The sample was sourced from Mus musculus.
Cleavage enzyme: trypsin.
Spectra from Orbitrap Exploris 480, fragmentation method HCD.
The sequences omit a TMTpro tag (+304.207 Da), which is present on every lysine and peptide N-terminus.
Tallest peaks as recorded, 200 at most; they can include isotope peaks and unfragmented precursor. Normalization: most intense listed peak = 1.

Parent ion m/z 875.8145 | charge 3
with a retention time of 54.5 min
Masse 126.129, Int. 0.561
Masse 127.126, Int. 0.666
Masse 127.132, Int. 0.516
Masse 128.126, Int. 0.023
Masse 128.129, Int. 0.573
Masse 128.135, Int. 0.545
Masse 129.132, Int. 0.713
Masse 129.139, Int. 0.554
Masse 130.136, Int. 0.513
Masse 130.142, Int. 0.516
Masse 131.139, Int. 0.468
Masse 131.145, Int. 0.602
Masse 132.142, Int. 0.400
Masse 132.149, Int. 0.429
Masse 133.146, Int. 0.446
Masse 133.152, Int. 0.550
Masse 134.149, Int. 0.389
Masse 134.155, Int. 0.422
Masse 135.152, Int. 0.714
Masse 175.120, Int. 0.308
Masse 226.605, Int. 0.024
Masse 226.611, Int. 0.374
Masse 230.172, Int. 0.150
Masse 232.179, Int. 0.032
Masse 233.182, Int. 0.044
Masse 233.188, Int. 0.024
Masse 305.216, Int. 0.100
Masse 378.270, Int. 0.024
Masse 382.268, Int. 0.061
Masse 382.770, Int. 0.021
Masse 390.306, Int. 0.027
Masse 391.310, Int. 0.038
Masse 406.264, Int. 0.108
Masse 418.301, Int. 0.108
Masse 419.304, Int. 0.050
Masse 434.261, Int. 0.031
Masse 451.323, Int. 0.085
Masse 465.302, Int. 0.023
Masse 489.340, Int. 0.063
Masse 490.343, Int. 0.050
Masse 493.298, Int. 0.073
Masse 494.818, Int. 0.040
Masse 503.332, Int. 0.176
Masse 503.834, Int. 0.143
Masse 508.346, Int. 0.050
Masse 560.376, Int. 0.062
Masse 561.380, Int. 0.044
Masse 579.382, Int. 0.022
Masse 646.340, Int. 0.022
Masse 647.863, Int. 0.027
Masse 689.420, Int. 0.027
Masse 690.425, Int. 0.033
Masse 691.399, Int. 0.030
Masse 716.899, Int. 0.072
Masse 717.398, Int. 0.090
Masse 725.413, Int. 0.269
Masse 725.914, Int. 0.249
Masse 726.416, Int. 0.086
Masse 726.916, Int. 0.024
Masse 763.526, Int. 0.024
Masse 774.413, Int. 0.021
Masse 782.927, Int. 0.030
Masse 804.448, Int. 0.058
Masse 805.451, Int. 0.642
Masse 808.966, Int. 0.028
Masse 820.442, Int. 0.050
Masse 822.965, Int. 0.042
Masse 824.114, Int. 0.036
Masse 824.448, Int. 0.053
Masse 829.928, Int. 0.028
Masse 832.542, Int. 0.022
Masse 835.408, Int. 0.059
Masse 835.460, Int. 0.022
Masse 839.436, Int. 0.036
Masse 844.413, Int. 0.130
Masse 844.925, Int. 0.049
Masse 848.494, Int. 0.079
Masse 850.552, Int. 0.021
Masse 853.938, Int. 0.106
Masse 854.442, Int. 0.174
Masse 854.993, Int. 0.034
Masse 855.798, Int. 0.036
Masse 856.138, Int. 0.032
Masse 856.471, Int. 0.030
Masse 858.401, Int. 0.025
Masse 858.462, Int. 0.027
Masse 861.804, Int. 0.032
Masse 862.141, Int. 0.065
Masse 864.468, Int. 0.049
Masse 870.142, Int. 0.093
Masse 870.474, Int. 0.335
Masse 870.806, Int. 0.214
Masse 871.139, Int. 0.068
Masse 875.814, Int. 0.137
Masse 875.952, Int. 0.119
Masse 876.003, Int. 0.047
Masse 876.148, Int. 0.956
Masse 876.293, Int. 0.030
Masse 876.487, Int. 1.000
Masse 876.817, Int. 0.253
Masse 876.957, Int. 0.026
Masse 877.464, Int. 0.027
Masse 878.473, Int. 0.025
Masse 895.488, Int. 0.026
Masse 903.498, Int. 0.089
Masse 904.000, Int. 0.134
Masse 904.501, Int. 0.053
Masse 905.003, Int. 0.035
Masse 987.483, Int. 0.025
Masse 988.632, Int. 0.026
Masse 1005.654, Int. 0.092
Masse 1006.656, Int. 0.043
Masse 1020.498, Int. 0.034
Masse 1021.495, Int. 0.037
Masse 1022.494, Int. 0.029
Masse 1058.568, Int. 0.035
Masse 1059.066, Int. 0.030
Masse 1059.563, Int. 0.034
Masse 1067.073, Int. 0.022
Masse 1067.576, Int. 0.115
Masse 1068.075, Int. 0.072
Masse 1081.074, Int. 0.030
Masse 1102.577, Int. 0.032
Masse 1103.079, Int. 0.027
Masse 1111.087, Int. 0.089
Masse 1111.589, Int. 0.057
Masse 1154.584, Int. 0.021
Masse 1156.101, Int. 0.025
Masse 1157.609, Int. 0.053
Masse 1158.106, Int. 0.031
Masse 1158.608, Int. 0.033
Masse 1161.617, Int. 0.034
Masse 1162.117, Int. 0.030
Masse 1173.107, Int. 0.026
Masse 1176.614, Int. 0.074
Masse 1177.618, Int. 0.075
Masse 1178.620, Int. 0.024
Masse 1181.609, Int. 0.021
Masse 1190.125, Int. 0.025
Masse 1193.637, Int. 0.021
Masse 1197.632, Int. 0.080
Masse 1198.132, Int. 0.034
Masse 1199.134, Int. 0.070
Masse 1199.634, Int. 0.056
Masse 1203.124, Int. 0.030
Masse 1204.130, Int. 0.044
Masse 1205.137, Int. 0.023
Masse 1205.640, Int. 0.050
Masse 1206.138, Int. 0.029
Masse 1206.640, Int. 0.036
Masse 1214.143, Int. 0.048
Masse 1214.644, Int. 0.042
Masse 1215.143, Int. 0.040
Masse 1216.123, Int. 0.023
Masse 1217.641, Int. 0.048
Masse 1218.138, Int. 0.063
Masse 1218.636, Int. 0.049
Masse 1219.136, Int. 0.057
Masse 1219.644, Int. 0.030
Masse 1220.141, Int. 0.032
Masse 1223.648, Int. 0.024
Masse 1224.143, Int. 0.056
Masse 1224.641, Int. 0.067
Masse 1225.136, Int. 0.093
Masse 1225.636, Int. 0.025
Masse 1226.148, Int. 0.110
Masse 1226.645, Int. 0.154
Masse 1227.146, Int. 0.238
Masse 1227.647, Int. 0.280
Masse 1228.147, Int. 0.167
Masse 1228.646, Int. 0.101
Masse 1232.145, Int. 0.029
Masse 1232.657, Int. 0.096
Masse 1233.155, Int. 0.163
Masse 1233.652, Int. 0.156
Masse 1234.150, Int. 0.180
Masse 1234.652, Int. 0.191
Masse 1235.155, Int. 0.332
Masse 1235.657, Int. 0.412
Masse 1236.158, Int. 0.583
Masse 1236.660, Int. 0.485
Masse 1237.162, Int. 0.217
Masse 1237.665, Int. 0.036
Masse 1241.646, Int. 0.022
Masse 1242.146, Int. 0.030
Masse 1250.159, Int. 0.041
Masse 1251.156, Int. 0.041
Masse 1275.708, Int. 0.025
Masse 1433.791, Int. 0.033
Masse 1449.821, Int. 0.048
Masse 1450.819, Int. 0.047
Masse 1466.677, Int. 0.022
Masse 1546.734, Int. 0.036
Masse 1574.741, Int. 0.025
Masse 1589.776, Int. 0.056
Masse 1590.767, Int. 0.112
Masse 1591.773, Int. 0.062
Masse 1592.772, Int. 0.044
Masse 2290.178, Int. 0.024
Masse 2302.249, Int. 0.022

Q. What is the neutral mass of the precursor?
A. That works out to 2624.422 Da: (m/z − 1.00728) × 3.

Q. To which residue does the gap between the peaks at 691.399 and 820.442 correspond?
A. The separation is 129.043, consistent with glutamate (E) at residue mass 129.043.

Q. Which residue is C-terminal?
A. Arginine, symbol R.

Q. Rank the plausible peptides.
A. TSPTEGLADNTNDLEKRR (confidence 99%)

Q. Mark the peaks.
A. 126.13 reporter ion; 127.13 reporter ion; 127.13 reporter ion; 128.13 reporter ion; 128.13 reporter ion; 128.14 reporter ion; 129.13 reporter ion; 129.14 reporter ion; 130.14 reporter ion; 130.14 reporter ion; 131.14 reporter ion; 131.15 reporter ion; 132.14 reporter ion; 132.15 reporter ion; 133.15 reporter ion; 133.15 reporter ion; 134.15 reporter ion; 134.16 reporter ion; 135.15 reporter ion; 175.12 y1+; 305.22 tag ion; 378.27 a1+; 382.27 y3++; 382.77 y3++ isotope; 406.26 b1+; 465.30 a2+; 493.30 b2+; 494.82 y5-NH3++; 503.33 y5++; 503.83 y5++ isotope; 691.40 b4+; 716.90 y9-NH3++; 717.40 y9-NH3++ isotope; 725.41 y9++; 725.91 y9++ isotope; 726.42 y9++ 2nd isotope; 726.92 y9++ 3rd isotope; 763.53 y3+; 774.41 y10-NH3++; 782.93 y10++; 820.44 b5+; 870.14 prec-NH3+++; 875.81 prec+++; 903.50 y13++; 904.00 y13++ isotope; 904.50 y13++ 2nd isotope; 905.00 y13++ 3rd isotope; 988.63 y5-NH3+; 1005.65 y5+; 1006.66 y5+ isotope; 1067.07 y16++; 1176.61 b9+; 1177.62 b9+ isotope; 1178.62 b9+ 2nd isotope; 1217.64 b17-NH3++; 1218.14 b17-NH3++ isotope; 1218.64 b17-NH3++ 2nd isotope; 1219.14 b17-NH3++ 3rd isotope; 1449.82 y9+; 1450.82 y9+ isotope

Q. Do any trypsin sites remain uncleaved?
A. Total missed: 2 (after K16 and R17).

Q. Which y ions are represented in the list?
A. y1, y3, y5, y9, y10, y13 and y16.

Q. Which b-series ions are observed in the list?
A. b1, b2, b4, b5 and b9.

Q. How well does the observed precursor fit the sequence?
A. Theoretical m/z = 875.8078, thus error = +7.7 ppm.